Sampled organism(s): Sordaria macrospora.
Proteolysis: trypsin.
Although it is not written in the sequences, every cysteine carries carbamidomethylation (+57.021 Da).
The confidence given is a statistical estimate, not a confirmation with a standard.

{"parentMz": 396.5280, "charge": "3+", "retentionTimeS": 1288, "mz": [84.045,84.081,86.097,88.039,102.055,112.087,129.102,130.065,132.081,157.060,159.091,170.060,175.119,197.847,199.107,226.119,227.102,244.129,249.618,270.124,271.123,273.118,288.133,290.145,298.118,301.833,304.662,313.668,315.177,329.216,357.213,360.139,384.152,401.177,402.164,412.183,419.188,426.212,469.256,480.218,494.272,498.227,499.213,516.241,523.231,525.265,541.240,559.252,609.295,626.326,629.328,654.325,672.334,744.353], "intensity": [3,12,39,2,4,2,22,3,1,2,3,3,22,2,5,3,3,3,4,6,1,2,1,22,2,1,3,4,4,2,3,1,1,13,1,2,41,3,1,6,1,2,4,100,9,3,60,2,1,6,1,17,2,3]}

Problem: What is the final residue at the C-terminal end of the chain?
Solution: R (arginine).

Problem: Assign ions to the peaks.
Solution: 516.241 = y4, 541.240 = b4-H2O, 419.188 = y3, 86.097 = immonium L/I, 290.145 = y2, 175.119 = y1, 654.325 = b5-H2O, 401.177 = y3-H2O, 84.081 = immonium K-NH3, 199.107 = internal-PE-CO, 249.618 = y4-H2O²⁺, 499.213 = y4-NH3, 102.055 = a1, 426.212 = b3-H2O, 744.353 = y6, 227.102 = internal-PE, 159.091 = immonium W, 84.045 = immonium E-H2O, 357.213 = internal-KDL, 244.129 = internal-KD, 273.118 = y2-NH3, 559.252 = b4, 298.118 = b2-H2O, 498.227 = y4-H2O, 672.334 = b5, 112.087 = immonium R-NH3, 88.039 = immonium D, 402.164 = y3-NH3, 629.328 = y5, 288.133 = a2, 271.123 = b4-H2O²⁺

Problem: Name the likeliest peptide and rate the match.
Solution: EWKDLPEDR 0.99

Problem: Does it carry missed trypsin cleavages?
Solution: 1: after K3.

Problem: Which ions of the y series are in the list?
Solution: y1, y2, y3, y4, y5 and y6.

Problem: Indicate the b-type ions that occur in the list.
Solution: b4 and b5.